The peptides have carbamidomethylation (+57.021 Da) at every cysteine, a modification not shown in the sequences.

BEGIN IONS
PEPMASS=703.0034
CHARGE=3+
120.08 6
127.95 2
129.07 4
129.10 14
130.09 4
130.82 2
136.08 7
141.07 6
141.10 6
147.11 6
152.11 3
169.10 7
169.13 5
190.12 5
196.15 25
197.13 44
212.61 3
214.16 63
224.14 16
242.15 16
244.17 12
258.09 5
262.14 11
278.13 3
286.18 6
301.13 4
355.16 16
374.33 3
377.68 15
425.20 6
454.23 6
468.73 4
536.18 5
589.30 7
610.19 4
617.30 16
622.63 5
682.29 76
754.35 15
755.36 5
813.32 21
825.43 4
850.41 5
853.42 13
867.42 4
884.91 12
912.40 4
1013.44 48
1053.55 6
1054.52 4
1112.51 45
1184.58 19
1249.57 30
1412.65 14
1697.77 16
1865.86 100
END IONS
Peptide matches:
- QLPAGEVYHVTVMPCYDK (very high, 99%)
Modifications: only the fixed ones
Chemical formula: C94H143N23O28S2
Error: -1.5 ppm
Intensity explained: 72%
Protein match: Probable cytosolic Fe-S cluster assembly factor GL21135 (LOC113504537, A0A7E5WPN1)
Location: 236-253
Annotation:
mz,ion
129.07,internal AG
129.10,y1-H2O
130.09,y1-NH3
136.08,imm(Y)
141.10,internal PA-CO
147.11,y1
169.10,internal PA
214.16,a2
224.14,b2-H2O
242.15,b2
258.09,internal PC
262.14,y2
355.16,internal PAGE
425.20,y3
454.23,internal PAGEV
536.18,internal PCYD
589.30,b11-H2O++
617.30,internal PAGEVY
682.29,y5
813.32,y6
884.91,y15++
912.40,y7
1013.44,y8
1112.51,y9
1249.57,y10
1412.65,y11
1697.77,y14
1865.86,y16

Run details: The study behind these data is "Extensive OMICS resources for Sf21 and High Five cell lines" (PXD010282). Species listed for the study: Spodoptera frugiperda and Trichoplusia ni. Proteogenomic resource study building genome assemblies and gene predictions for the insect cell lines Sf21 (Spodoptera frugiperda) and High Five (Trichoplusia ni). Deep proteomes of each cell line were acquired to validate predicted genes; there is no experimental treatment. Experimental condition: strain: High Five; material: cells; extract: tryptic peptides, high pH reversed-phase prefractionated; method: MaxQuant Andromeda peak list, HCD FTMS. The protease here was trypsin. The peak lists were processed by MaxQuant, which moves fragments of known charge to their 1+ m/z.